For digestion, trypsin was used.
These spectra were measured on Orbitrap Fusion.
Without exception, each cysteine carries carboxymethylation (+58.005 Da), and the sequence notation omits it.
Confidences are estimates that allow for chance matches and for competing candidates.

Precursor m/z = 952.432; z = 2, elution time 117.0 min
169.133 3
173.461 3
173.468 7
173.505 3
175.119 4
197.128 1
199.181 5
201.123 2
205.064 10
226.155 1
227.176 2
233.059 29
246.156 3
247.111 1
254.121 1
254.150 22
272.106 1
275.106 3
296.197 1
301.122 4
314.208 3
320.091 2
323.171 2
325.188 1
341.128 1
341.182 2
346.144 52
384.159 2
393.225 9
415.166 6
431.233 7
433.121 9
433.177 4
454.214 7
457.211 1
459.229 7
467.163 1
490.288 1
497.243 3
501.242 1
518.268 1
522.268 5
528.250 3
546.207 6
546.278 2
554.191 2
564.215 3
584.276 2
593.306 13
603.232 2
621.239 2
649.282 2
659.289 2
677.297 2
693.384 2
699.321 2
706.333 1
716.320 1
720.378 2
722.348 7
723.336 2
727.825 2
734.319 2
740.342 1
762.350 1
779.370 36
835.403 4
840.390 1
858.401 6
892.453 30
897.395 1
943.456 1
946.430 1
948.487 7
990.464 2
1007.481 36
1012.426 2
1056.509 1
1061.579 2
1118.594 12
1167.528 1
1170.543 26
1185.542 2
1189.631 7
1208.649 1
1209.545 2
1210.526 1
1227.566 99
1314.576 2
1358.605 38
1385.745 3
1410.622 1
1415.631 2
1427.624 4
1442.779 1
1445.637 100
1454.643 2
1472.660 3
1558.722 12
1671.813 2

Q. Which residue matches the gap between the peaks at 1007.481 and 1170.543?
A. For a gap of 163.062, the match is tyrosine (Y), with residue mass 163.063.

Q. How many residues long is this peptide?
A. The peptide has 17 residues.

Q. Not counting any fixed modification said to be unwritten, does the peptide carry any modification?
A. Modifications to report: none.

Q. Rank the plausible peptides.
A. ACLISMGYDLGEAEFAR
Estimated probability: 0.99

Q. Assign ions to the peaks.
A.
y1	175.119
y2	246.156
y3	393.225
y4	522.268
y5	593.306
y6	722.348
y7	779.370
y8	892.453
y9	1007.481
y10	1170.543
y11	1227.566
y12	1358.605
y13	1445.637
y14	1558.722
y15	1671.813
b2	233.059
b3	346.144
b4	459.229
b6	677.297
b7	734.319
y7-NH3	762.350
y11-H2O	1209.545
y13-H2O	1427.624
b5-H2O	528.250
b6-H2O	659.289
a2	205.064
a4	431.233
internal LI-CO	199.181
internal IS	201.123
internal LI	227.176
internal CL-CO	247.111
internal CL	275.106
internal LIS-H2O	296.197
internal LIS	314.208
internal MGYD	467.163

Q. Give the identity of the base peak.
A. You are looking at y13 at m/z 1445.637, which corresponds to the last 13 residues (SMGYDLGEAEFAR), charge 1+.

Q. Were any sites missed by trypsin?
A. The peptide contains none.

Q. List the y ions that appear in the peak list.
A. y1, y2, y3, y4, y5, y6, y7, y8, y9, y10, y11, y12, y13, y14 and y15.

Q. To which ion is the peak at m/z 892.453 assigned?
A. m/z 892.453 is y8: the last 8 residues (LGEAEFAR), charge 1+.